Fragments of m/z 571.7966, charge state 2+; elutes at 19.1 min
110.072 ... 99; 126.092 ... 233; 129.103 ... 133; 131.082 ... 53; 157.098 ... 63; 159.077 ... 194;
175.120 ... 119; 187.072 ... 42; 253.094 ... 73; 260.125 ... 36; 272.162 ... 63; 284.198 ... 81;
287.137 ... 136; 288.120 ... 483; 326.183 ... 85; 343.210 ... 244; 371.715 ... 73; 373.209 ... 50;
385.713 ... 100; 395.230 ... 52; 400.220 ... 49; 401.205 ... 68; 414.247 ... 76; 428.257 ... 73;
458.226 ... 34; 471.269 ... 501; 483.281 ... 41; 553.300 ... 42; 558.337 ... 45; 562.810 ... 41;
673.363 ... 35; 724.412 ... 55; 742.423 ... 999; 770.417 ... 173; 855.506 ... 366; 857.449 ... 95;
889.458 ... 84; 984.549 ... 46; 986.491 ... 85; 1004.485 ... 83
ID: GVESPDK(ac)NVR (99%)
Modifications: acetylation on K7; Calculated mass: 1141.5728 Da; Precursor error: +5.2 ppm; Explained intensity: 20%; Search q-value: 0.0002; From protein: Condensin complex subunit 3 (YCG1, Q06680); Residues: 125-134; Organism: Saccharomyces cerevisiae; Measured neutral mass: 1141.579 Da
Fragment assignments: {"y1+": 175.120, "y4+": 558.337, "y5+": 673.363, "y6+": 770.417, "y6++": 385.713, "y7+": 857.449, "y8+": 986.491, "b2+": 157.098, "a2+": 129.103, "Imm-K(ac)-NH3": 126.092}

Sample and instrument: Derived from Saccharomyces cerevisiae. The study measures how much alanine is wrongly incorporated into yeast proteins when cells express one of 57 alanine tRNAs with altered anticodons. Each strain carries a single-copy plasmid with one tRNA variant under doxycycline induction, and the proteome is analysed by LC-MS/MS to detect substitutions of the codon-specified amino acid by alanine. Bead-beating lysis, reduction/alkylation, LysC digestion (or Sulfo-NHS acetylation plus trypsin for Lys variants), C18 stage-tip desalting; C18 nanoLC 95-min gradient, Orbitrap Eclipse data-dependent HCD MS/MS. Protease: trypsin. The fragmentation method was HCD, and the measurements were made on Orbitrap Eclipse.